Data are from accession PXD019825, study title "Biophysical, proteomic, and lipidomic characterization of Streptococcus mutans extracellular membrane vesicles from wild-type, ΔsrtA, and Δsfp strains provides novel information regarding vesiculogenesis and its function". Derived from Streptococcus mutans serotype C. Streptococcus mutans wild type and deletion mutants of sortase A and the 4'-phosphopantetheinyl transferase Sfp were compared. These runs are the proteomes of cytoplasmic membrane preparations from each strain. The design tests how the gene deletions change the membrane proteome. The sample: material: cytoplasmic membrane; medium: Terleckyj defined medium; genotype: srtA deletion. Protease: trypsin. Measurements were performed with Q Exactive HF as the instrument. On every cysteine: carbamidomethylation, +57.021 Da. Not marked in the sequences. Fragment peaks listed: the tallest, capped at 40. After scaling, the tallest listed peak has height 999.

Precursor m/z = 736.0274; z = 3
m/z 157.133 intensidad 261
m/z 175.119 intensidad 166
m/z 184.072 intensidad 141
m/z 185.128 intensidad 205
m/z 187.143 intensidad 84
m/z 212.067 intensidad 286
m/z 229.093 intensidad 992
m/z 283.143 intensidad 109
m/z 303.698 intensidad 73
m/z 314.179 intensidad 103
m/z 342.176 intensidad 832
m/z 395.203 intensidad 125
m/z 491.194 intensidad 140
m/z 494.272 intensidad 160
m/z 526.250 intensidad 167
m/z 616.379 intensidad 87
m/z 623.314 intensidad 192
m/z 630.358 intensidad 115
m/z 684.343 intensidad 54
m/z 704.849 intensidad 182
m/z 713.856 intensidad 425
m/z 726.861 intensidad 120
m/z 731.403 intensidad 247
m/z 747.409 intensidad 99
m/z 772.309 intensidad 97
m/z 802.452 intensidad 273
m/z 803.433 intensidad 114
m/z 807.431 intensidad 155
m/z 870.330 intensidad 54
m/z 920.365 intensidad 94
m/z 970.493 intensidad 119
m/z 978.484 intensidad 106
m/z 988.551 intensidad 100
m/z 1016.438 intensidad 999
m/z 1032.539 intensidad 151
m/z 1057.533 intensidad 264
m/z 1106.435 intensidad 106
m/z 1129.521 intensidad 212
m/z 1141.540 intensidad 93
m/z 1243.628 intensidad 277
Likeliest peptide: LADGDEAYKSVSYALEVGYR
Reliability: 99%
PTMs: none | Molecular formula: C98H148N24O34 | Calculated monoisotopic mass: 2205.0590 Da | Mass error: +0.6 ppm | Explained intensity: 22% | Backbone bonds with an ion: 9 of 19 | Species: Streptococcus mutans | Stretches of unproven order: L1-A2, D3-K9, S10-V11, A14-L15, G18-Y19
Fragment ions:
* 157.133 = a(2)
* 175.119 = y(1)
* 185.128 = b(2)
* 395.203 = y(3)
* 494.272 = y(4)
* 623.314 = y(5)
* 807.431 = y(7)
* 970.493 = y(8)
* 1057.533 = y(9)
* 1243.628 = y(11)